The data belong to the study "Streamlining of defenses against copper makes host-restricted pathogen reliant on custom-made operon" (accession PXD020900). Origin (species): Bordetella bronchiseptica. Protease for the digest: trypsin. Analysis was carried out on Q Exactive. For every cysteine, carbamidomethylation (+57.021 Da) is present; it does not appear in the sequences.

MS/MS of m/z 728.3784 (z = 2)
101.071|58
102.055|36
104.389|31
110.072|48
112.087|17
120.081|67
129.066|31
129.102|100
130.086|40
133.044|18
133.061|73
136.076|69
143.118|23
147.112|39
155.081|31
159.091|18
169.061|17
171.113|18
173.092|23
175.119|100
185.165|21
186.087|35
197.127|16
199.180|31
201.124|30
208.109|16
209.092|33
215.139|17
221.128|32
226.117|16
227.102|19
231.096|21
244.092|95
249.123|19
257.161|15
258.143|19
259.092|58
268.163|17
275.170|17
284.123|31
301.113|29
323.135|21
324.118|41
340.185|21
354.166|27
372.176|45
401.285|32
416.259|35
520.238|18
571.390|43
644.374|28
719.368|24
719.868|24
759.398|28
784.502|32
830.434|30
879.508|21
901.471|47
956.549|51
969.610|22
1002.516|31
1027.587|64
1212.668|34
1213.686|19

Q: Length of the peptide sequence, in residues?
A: Number of residues: 14.

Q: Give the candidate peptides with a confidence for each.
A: QPDLTAADLDAAVR
Confidence in the match: firm, 99%

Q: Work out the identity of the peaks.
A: a1 101.071; immonium R-17 112.087; y1 175.119; b2-18 208.109; b2-17 209.092; b2 226.117; y2-17 257.161; b3-18 323.135; b3-17 324.118; y4 416.259; y6 644.374; prec-18^2 719.368; prec-17^2 719.868; y7 759.398; y8 830.434; y9 901.471; y10 1002.516

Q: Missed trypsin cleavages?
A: Zero.